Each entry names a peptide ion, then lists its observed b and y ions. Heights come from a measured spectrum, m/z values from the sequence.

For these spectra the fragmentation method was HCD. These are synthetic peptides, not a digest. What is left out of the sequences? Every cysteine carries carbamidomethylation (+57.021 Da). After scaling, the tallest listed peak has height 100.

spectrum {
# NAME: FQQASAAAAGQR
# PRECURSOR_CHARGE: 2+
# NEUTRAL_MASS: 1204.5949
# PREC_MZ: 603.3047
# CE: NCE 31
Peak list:
175.12	8 y_1
276.13	73 b_2
360.20	19 y_3
404.19	20 b_3
431.24	16 y_4
465.74	7 y_10^2
475.23	11 b_4
502.27	25 y_5
562.26	5 b_5
573.31	31 y_6
644.35	30 y_7
731.38	65 y_8
802.42	74 y_9
930.48	100 y_10
}

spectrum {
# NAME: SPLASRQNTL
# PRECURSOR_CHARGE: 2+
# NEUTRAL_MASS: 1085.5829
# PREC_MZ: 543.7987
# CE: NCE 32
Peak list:
132.10	6 y_1
185.09	35 b_2
233.15	7 y_2
298.18	19 b_3
369.21	7 b_4
370.71	2 b_7^2
427.73	5 b_8^2
451.76	1 y_8^2
456.25	2 b_5
478.25	4 b_9^2
500.28	20 y_9^2
612.35	5 b_6
631.35	6 y_5
718.38	48 y_6
740.40	4 b_7
789.42	100 y_7
854.45	11 b_8
902.51	61 y_8
955.50	3 b_9
999.56	3 y_9
}

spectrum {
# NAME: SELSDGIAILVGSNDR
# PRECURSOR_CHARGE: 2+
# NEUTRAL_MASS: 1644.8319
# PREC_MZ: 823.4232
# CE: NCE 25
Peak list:
175.12	5 y_1
217.08	23 b_2
290.15	2 y_2
330.17	14 b_3
404.19	5 y_3
417.20	6 b_4
491.22	15 y_4
529.30	1 y_10^2
532.22	7 b_5
548.24	82 y_5
589.25	12 b_6
647.31	49 y_6
658.84	2 y_13^2
702.33	21 b_7
715.39	6 y_14^2
760.39	82 y_7
773.37	24 b_8
779.91	1 y_15^2
873.48	46 y_8
886.45	20 b_9
944.52	100 y_9
999.54	11 b_10
1057.60	10 y_10
1098.60	8 b_11
1114.62	21 y_11
1155.63	2 b_12
1229.65	14 y_12
1242.66	1 b_13
1316.68	19 y_13
1429.76	4 y_14
1471.73	1 b_15
}

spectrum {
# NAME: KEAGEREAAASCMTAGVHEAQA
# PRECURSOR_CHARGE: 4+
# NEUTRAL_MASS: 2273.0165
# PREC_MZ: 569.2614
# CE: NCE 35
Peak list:
218.11	8 y_2
258.14	10 b_2
329.18	16 b_3
436.22	7 b_8^2
471.74	32 b_9^2
498.22	25 b_14^3
507.25	81 b_10^2
515.25	13 b_5
550.77	65 b_11^2
555.25	24 y_5
619.62	11 b_18^3
630.79	100 b_12^2
654.32	17 y_6
662.63	26 b_19^3
686.31	23 b_20^3
696.31	21 b_13^2
711.34	25 y_7
737.82	21 y_15^2
782.38	33 y_8
860.39	9 b_17^2
883.43	16 y_9
}

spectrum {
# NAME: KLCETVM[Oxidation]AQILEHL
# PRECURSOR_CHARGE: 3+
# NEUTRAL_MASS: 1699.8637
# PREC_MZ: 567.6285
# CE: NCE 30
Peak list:
132.10	55 y_1
242.19	10 b_2
269.16	47 y_2
366.19	10 b_6^2
398.20	20 y_3
439.71	44 b_7^2
475.23	11 b_8^2
485.75	18 y_8^2
511.29	56 y_4
624.37	74 y_5
632.31	40 b_5
731.38	100 b_6
752.43	28 y_6
823.47	48 y_7
878.41	27 b_7
949.45	10 b_8
970.50	17 y_8
}

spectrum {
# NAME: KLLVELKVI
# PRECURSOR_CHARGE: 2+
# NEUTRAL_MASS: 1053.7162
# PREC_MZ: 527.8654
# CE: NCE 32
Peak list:
132.10	24 y_1
231.17	57 y_2
242.19	54 b_2
355.27	23 b_3
359.27	25 y_3
412.78	4 b_7^2
454.34	22 b_4
462.32	67 b_8^2
472.35	15 y_4
583.38	51 b_5
601.39	14 y_5
696.47	100 b_6
700.46	19 y_6
813.54	35 y_7
824.56	80 b_7
923.63	13 b_8
926.63	16 y_8
}

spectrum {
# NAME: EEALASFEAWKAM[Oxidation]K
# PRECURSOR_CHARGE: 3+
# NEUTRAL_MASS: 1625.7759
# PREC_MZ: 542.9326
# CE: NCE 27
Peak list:
147.11	2 y_1
259.09	7 b_2
294.15	1 y_2
330.13	3 b_3
340.18	1 y_5^2
365.19	4 y_3
375.70	1 y_6^2
440.22	4 y_7^2
443.21	1 b_4
493.28	5 y_4
513.76	12 y_8^2
514.25	6 b_5
557.27	48 y_9^2
592.79	100 y_10^2
649.33	20 y_11^2
679.36	7 y_5
684.85	24 y_12^2
749.37	2 y_13^2
750.40	9 y_6
879.44	8 y_7
1026.51	2 y_8
1113.54	2 y_9
1184.58	1 y_10
}

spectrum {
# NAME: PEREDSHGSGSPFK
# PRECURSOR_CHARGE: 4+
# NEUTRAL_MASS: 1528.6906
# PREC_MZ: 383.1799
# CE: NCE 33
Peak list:
147.11	82 y_1
192.11	6 b_3^2
196.12	27 y_3^2
227.10	11 b_2
256.63	5 b_4^2
284.46	51 b_7^3
294.18	54 y_2
303.47	16 b_8^3
314.14	9 b_5^2
332.48	12 b_9^3
351.48	26 b_10^3
380.50	12 b_11^3
391.23	71 y_3
408.70	6 y_8^2
426.19	42 b_7^2
454.70	44 b_8^2
498.21	43 b_9^2
526.72	100 b_10^2
535.29	25 y_5
570.24	80 b_11^2
622.32	16 y_6
627.27	37 b_5
679.34	23 y_7
714.31	31 b_6
851.36	15 b_7
}

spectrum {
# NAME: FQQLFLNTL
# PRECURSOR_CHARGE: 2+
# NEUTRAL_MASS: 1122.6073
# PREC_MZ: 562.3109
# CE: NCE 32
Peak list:
132.10	83 y_1
233.15	100 y_2
276.13	71 b_2
404.19	49 b_3
517.28	41 b_4
664.35	27 b_5
}

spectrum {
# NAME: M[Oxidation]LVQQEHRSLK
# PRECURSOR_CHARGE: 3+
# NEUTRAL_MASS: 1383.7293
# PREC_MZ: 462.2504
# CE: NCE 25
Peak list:
147.11	3 y_1
260.20	1 y_2
261.13	10 b_2
320.70	5 y_5^2
347.23	1 y_3
360.20	6 b_3
385.22	1 y_6^2
449.25	6 y_7^2
503.33	1 y_4
513.28	28 y_8^2
519.76	1 b_8^2
562.81	100 y_9^2
619.35	25 y_10^2
640.39	2 y_5
769.43	1 y_6
897.49	1 y_7
}

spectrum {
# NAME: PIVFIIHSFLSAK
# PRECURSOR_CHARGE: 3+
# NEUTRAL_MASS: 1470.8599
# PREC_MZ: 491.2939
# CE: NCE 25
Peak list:
147.11	5 y_1
211.14	31 b_2
305.18	4 y_3
310.21	5 b_3
395.22	19 y_7^2
410.76	10 b_7^2
451.76	6 y_8^2
457.28	6 b_4
508.30	10 y_9^2
565.33	6 y_5
570.36	11 b_5
581.83	35 y_10^2
631.37	100 y_11^2
652.37	26 y_6
687.91	23 y_12^2
789.43	21 y_7
902.51	12 y_8
1015.59	3 y_9
}

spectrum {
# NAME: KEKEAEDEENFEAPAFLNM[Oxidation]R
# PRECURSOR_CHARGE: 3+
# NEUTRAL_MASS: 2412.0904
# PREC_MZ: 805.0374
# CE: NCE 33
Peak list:
175.12	26 y_1
258.14	9 b_2
322.15	4 y_2
348.68	2 y_5^2
384.20	1 y_6^2
386.24	7 b_3
415.70	7 b_7^2
432.72	70 y_7^2
436.20	19 y_3
468.24	10 y_8^2
480.22	6 b_8^2
515.28	7 b_4
544.74	10 b_9^2
549.28	23 y_4
586.32	9 b_5
601.76	30 b_10^2
675.30	14 b_11^2
696.35	43 y_5
715.36	16 b_6
739.82	7 b_12^2
767.39	32 y_6
775.34	4 b_13^2
830.39	16 b_7
864.44	100 y_7
935.48	32 y_8
959.43	12 b_8
1064.52	14 y_9
1088.47	12 b_9
1202.52	15 b_10
1211.59	3 y_10
1349.59	3 b_11
}

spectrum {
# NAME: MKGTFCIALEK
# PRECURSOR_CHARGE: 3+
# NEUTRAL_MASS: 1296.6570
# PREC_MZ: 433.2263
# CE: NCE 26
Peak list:
147.11	27 y_1
230.64	3 y_4^2
260.14	11 b_2
276.16	17 y_2
283.14	4 b_5^2
287.18	8 y_5^2
363.16	15 b_6^2
367.20	8 y_6^2
389.24	33 y_3
440.73	4 y_7^2
460.28	100 y_4
565.28	12 b_5
573.36	60 y_5
583.82	33 y_10^2
725.31	34 b_6
733.39	19 y_6
838.40	4 b_7
}